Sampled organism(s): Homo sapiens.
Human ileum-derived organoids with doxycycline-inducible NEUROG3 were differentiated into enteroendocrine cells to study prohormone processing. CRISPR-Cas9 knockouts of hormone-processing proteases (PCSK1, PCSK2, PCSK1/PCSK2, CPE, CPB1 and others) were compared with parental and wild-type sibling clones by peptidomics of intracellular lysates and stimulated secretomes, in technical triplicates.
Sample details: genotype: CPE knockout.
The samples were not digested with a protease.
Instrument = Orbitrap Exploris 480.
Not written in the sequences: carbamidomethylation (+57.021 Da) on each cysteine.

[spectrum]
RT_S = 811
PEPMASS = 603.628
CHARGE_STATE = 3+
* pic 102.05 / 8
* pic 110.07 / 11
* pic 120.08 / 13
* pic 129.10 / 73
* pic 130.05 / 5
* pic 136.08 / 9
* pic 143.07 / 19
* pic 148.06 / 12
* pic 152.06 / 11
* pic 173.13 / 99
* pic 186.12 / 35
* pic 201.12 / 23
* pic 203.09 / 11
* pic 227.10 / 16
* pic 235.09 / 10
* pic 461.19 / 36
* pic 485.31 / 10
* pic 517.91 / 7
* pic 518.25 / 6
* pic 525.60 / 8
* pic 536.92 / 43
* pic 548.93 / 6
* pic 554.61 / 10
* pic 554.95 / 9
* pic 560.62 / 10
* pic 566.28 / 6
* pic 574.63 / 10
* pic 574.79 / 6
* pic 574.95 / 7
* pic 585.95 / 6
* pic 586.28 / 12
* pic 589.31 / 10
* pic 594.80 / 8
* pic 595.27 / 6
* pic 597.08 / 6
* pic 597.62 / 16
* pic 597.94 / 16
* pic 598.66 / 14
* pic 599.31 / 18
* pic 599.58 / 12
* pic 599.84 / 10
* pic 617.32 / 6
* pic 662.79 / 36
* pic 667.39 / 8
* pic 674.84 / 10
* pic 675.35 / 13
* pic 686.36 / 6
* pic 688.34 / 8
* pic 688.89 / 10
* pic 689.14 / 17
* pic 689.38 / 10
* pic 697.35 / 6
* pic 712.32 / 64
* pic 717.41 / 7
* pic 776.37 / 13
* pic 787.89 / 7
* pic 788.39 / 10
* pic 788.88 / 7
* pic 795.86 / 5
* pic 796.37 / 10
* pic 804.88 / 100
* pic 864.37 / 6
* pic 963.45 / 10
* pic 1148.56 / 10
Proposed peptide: SLGKVGTRCCTKPESE
Estimated probability: 90%
Molecular formula: C72H125N23O27S2 | Monoisotopic mass: 1807.8557 Da | Bonds covered: 7 of 15 | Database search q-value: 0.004 | Source protein: Albumin (ALB, P02769) | Position in protein: 452-467 | Organism: Bos taurus | Order taken from the database: S1-L2, G6-K12, P13-E14
Labelled peaks:
102.05 → Imm-E
130.05 → y1-H2O
148.06 → y1
173.13 → a2
186.12 → internal GK
201.12 → b2
227.10 → internal PE
235.09 → y2
461.19 → y4
485.31 → b5
517.91 → y13^3
536.92 → y14^3
597.62 → precursor-H2O^3
662.79 → y11^2
674.84 → b12^2
675.35 → b12^2+i
712.32 → y12^2
776.37 → y13^2
787.89 → b14^2
788.39 → b14^2+i
796.37 → y14-NH3^2
804.88 → y14^2